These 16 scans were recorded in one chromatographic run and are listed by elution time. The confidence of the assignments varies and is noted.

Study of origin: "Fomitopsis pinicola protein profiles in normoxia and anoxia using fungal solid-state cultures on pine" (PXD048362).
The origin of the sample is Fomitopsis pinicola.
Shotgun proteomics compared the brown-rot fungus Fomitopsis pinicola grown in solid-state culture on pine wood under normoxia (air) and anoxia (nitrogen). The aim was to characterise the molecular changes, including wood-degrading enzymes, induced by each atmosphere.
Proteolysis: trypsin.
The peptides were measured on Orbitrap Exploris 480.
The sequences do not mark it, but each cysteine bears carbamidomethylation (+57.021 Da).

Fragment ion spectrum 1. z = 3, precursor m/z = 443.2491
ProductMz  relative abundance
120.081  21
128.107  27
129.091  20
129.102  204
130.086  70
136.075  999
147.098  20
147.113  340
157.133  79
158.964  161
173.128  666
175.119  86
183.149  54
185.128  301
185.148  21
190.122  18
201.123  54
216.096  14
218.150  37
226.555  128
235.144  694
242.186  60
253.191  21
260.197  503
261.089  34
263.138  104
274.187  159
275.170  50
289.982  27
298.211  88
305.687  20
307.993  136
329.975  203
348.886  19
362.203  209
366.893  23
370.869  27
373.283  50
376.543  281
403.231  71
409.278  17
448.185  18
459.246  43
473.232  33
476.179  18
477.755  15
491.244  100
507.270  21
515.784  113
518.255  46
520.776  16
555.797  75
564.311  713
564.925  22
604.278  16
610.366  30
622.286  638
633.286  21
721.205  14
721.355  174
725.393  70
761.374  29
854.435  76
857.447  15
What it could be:
1) SLPIRKDDEVR, confident
Chemical formula: C56H98N18O19
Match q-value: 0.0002
Neutral mass: 1326.725 Da
Fragment matches:
m/z 173.128: a2
m/z 175.119: y1
m/z 201.123: b2
m/z 274.187: y2
m/z 376.543: y9+++
m/z 403.231: y3
m/z 459.246: y7++
m/z 507.270: y8-NH3++
m/z 515.784: y8++
m/z 518.255: y4
m/z 555.797: y9-NH3++
m/z 564.311: y9++
m/z 610.366: PIRKD internal
m/z 633.286: y5
m/z 725.393: PIRKDD internal
m/z 761.374: y6
Likely co-fragmented peptide: YVMESGAK, charge 2, m/z 442.71; its peaks: y1 147.113, y2 218.150, b2 263.138, y3 275.170, y4 362.203, y5 491.244, y6 622.286, y7 721.355

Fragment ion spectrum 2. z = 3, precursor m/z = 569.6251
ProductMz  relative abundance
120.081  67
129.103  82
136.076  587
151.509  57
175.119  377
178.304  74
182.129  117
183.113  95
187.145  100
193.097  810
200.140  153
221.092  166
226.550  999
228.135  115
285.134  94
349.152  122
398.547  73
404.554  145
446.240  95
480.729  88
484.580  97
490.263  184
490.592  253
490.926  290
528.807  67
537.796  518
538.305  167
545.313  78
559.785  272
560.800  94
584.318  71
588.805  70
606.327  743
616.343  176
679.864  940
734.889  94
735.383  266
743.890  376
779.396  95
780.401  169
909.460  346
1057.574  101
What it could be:
1) GYQFHTTAEREIVR, probable
Chemical formula: C75H115N23O23
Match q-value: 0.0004
Neutral mass: 1705.853 Da
Fragment matches:
m/z 120.081: immonium F
m/z 136.076: immonium Y
m/z 175.119: y1
m/z 193.097: a2
m/z 221.092: b2
m/z 285.134: FH internal
m/z 349.152: b3
m/z 537.796: y9++
m/z 606.327: y10++
m/z 679.864: y11++
m/z 734.889: y12-H2O++
m/z 735.383: y12-NH3++
m/z 743.890: y12++

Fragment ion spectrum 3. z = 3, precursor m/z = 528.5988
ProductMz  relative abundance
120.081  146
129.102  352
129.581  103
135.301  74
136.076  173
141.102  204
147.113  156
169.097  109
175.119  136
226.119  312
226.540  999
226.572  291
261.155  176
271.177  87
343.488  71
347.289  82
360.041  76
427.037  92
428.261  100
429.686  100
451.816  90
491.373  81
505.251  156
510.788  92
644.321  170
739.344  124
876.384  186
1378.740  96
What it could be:
1) APQAAGVIHSDFENK, probable
Chemical formula: C69H106N20O23
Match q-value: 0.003
Neutral mass: 1582.775 Da
Fragment matches:
m/z 120.081: immonium F
m/z 129.102: y1-H2O
m/z 141.102: a2
m/z 147.113: y1
m/z 169.097: b2
m/z 261.155: y2
m/z 644.321: y12++
m/z 876.384: y7

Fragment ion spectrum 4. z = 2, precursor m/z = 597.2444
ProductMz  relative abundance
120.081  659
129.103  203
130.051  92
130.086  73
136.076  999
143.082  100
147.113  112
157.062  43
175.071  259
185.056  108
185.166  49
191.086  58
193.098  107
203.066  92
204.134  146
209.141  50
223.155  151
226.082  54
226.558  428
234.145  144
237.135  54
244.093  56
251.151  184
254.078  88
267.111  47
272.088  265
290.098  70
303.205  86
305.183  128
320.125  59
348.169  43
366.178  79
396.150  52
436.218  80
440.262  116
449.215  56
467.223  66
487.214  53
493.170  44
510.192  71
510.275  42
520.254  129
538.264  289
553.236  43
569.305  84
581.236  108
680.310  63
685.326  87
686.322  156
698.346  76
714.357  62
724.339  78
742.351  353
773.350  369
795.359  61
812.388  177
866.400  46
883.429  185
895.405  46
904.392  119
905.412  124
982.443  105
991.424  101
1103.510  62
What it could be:
1) DSSMSSYMASK, confident
Chemical formula: C47H76N12O20S2
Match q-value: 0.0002
Neutral mass: 1192.474 Da
Fragment matches:
m/z 129.103: y1-H2O
m/z 130.086: y1-NH3
m/z 136.076: immonium Y
m/z 147.113: y1
m/z 175.071: a2
m/z 185.056: b2-H2O
m/z 203.066: b2
m/z 234.145: y2
m/z 272.088: b3-H2O
m/z 290.098: b3
m/z 305.183: y3
m/z 436.218: y4
m/z 487.214: y9-H2O++
m/z 686.322: y6
m/z 773.350: y7
m/z 904.392: y8
m/z 991.424: y9
Likely co-fragmented peptide: HLDTAFGYANEEHVGK, charge 3, m/z 596.62; its peaks: y2 204.134, b2 251.151, y3 303.205, b3 366.178, y4 440.262, b4 467.223, b5 538.264, y5 569.305, b6 685.326, y6 698.346, b7 742.351, y7 812.388, y8 883.429, b8 905.412, y10 1103.510

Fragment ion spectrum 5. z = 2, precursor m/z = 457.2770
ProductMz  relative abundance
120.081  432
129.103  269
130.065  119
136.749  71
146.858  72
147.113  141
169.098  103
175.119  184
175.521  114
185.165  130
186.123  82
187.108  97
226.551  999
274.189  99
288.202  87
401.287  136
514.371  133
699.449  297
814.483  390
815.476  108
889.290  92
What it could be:
1) VDGQILLR, confident
Chemical formula: C40H72N12O12
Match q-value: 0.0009
Neutral mass: 912.539 Da
Fragment matches:
m/z 175.119: y1
m/z 187.108: a2
m/z 288.202: y2
m/z 401.287: y3
m/z 514.371: y4
m/z 699.449: y6
m/z 814.483: y7

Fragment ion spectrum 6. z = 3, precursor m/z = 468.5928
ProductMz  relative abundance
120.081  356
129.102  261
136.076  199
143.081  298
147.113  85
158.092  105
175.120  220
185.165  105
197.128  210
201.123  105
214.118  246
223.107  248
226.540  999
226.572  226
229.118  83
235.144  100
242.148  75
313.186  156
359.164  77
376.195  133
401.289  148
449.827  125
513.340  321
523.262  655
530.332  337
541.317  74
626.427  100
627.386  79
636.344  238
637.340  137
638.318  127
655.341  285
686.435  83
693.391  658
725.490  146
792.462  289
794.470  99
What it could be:
1) DIKPSNILFNSR, confident
Chemical formula: C62H102N18O19
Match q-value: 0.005
Neutral mass: 1402.757 Da
Fragment matches:
m/z 120.081: immonium F
m/z 158.092: y1-NH3
m/z 175.120: y1
m/z 201.123: a2
m/z 229.118: b2
m/z 313.186: KPS internal
m/z 359.164: y3-NH3
m/z 376.195: y3
m/z 523.262: y4
m/z 636.344: y5
m/z 638.318: b6-NH3
m/z 655.341: b6

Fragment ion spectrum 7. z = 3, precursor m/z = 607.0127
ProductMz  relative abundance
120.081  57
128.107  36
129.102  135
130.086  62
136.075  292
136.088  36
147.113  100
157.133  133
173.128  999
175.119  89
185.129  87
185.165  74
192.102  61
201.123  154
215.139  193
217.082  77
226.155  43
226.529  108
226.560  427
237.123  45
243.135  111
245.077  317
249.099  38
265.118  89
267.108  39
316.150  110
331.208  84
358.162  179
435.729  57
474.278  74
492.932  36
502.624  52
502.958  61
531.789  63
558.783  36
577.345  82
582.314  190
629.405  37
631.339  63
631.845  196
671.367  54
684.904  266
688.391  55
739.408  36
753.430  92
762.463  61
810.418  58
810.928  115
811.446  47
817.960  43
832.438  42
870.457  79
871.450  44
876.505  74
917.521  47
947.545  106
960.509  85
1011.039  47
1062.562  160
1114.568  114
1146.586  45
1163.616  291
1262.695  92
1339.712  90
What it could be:
1) ALEHPERPFLAILGGAK, probable
Chemical formula: C84H135N23O22
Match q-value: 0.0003
Neutral mass: 1818.016 Da
Fragment matches:
m/z 120.081: immonium F
m/z 129.102: y1-H2O
m/z 130.086: y1-NH3
m/z 147.113: y1
m/z 157.133: a2
m/z 185.129: b2
m/z 201.123: y2-NH3
m/z 502.624: y14+++
m/z 502.958: y14+++ 13C
m/z 629.405: y7
m/z 631.339: b11++
m/z 684.904: y13++
m/z 753.430: y14++
m/z 817.960: y15++

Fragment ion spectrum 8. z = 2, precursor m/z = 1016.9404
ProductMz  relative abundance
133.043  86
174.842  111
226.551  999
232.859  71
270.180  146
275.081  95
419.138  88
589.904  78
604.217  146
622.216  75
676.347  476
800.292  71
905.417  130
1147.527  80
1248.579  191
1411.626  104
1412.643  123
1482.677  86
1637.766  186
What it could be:
1) EFCNAYTELNDPFEQR, probable
Chemical formula: C88H125N23O31S
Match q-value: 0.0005
Neutral mass: 2031.866 Da
Fragment matches:
m/z 133.043: immonium C(cam)
m/z 419.138: b3-H2O
m/z 604.217: b5-H2O
m/z 622.216: b5
m/z 676.347: y5
m/z 905.417: y7
m/z 1147.527: y9
m/z 1248.579: y10
m/z 1411.626: y11
m/z 1482.677: y12

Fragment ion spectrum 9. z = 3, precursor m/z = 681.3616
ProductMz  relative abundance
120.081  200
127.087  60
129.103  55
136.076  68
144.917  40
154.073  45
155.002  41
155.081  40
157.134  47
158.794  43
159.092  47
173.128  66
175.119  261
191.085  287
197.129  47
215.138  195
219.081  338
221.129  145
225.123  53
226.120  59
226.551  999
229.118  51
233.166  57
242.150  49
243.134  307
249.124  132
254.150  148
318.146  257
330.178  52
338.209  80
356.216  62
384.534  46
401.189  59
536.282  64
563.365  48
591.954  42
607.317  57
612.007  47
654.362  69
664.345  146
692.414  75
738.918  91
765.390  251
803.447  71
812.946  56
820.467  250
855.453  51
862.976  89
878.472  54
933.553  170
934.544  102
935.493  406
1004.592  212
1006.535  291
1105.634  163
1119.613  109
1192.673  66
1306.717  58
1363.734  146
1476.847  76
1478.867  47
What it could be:
1) M[+15.9949]AVTFLGNSTAIQELFKR, confident
Chemical formula: C91H148N24O27S
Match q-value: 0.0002
Neutral mass: 2041.063 Da
Fragment matches:
m/z 120.081: immonium F
m/z 155.081: b2-CH4SO
m/z 175.119: y1
m/z 191.085: a2
m/z 219.081: b2
m/z 254.150: b3-CH4SO
m/z 318.146: b3
m/z 401.189: b4-H2O
m/z 563.365: y4
m/z 692.414: y5
m/z 738.918: y13++
m/z 803.447: y6-NH3
m/z 820.467: y6
m/z 862.976: y15++
m/z 933.553: y7
m/z 1004.592: y8
m/z 1105.634: y9
m/z 1192.673: y10
m/z 1306.717: y11
m/z 1363.734: y12
Likely co-fragmented peptide: ELLAGLTGAFVDR, charge 2, m/z 681.38; its peaks: b2 243.134, b3 356.216, y4 536.282, y5 607.317, y6 664.345, y7 765.390, y8 878.472, y9 935.493, y10 1006.535, y11 1119.613

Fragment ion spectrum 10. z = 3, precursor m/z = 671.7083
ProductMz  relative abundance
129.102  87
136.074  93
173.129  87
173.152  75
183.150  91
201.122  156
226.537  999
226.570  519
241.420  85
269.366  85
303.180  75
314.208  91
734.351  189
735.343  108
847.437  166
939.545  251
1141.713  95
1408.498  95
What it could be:
1) LKDILGALDVQLSEEEIK, possible
Neutral mass: 2012.103 Da
Fragment matches:
m/z 129.102: y1-H2O
m/z 734.351: y6
m/z 847.437: y7
m/z 939.545: b9

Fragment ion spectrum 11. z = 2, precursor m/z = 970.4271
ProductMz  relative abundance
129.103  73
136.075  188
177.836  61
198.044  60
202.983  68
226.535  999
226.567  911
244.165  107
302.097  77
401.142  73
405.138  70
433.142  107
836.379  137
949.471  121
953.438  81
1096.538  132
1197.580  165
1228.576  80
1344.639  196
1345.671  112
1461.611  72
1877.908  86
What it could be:
1) MGDEYFTFLTECTTPK, probable
Chemical formula: C86H126N18O29S2
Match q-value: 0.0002
Neutral mass: 1938.840 Da
Fragment matches:
m/z 129.103: y1-H2O
m/z 136.075: immonium Y
m/z 244.165: y2
m/z 302.097: GDE internal
m/z 433.142: b4
m/z 836.379: y7
m/z 949.471: y8
m/z 1096.538: y9
m/z 1197.580: y10
m/z 1344.639: y11

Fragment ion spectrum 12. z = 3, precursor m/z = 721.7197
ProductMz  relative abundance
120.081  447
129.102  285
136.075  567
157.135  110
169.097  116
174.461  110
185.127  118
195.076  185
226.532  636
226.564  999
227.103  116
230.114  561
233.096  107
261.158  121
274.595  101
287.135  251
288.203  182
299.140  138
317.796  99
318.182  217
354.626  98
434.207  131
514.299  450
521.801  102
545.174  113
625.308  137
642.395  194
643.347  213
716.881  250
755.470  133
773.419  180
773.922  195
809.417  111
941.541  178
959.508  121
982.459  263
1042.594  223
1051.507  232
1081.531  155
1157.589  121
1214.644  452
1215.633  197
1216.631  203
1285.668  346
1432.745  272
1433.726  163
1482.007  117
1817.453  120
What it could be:
1) TQGFLALFAGDTGEIKPELR, confident
Chemical formula: C98H155N25O30
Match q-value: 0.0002
Neutral mass: 2162.137 Da
Fragment matches:
m/z 120.081: immonium F
m/z 157.135: LA-CO internal
m/z 185.127: LA internal
m/z 227.103: PE internal
m/z 230.114: b2
m/z 261.158: FL internal
m/z 287.135: b3
m/z 288.203: y2
m/z 318.182: GFL internal
m/z 434.207: b4
m/z 514.299: y4
m/z 521.801: y9++
m/z 642.395: y5
m/z 643.347: y12++
m/z 716.881: y13++
m/z 755.470: y6
m/z 773.419: y14++
m/z 773.922: y14++ 13C
m/z 941.541: y8
m/z 1042.594: y9
m/z 1214.644: y11
m/z 1285.668: y12
m/z 1432.745: y13

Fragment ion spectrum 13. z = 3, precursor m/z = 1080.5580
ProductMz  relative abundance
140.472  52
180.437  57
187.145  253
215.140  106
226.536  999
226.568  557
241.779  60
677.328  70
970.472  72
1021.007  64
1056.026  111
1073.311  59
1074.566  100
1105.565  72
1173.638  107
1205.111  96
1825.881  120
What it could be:
1) TITTTAEIAQVATISANGDAHVGNLIAQAMEK, probable
Chemical formula: C137H231N39O49S
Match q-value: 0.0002
Neutral mass: 3238.652 Da
Fragment matches:
m/z 187.145: a2
m/z 215.140: b2
m/z 677.328: y6
m/z 1056.026: y21++
m/z 1074.566: y10
m/z 1105.565: y22++
m/z 1173.638: y11
m/z 1205.111: y24++
m/z 1825.881: y18

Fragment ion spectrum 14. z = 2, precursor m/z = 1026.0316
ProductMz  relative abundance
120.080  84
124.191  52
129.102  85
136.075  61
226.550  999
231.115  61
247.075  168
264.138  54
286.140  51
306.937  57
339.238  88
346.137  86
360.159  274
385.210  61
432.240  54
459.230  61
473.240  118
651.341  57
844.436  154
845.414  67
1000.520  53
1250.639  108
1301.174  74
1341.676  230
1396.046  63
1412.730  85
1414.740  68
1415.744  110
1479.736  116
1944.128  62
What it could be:
1) DMIIVPEM[+15.9949]IGSVVGIYNGK, probable
Chemical formula: C91H151N21O28S2
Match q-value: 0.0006
Neutral mass: 2050.049 Da
Fragment matches:
m/z 129.102: y1-H2O
m/z 136.075: immonium Y
m/z 247.075: b2
m/z 360.159: b3
m/z 473.240: b4
m/z 651.341: y6
m/z 1415.744: y14-CH4SO
m/z 1479.736: y14

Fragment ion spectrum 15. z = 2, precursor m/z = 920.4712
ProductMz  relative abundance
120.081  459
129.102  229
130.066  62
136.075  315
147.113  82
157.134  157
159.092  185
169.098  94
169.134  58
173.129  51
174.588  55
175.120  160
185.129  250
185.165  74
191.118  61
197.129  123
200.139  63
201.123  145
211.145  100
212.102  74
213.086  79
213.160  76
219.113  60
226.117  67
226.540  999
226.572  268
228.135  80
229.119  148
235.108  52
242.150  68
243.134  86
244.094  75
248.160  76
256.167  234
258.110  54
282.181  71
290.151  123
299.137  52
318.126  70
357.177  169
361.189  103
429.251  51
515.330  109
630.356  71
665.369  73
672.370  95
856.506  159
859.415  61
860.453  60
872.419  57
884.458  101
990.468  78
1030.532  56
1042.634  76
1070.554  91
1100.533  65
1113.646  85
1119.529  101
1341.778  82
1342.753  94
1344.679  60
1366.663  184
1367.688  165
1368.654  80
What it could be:
1) AIAFAPYADLLWMETK, probable
Chemical formula: C88H130N18O23S
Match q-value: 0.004
Neutral mass: 1838.928 Da
Fragment matches:
m/z 120.081: immonium F
m/z 129.102: y1-H2O
m/z 136.075: immonium Y
m/z 147.113: y1
m/z 157.134: a2
m/z 159.092: immonium W
m/z 185.129: b2
m/z 248.160: y2
m/z 256.167: b3
m/z 290.151: AFA internal
m/z 1366.663: y11

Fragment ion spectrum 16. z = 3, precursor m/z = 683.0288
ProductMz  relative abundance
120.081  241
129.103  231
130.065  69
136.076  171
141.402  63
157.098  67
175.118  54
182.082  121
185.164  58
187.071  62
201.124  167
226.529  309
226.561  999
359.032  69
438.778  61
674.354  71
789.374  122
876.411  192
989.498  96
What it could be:
1) GVAAYDAILLALSDAEEVAR, probable
Chemical formula: C90H147N23O31
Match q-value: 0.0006
Neutral mass: 2046.065 Da
Fragment matches:
m/z 129.103: a2
m/z 136.076: immonium Y
m/z 157.098: b2
m/z 175.118: y1
m/z 674.354: y6
m/z 789.374: y7
m/z 876.411: y8
m/z 989.498: y9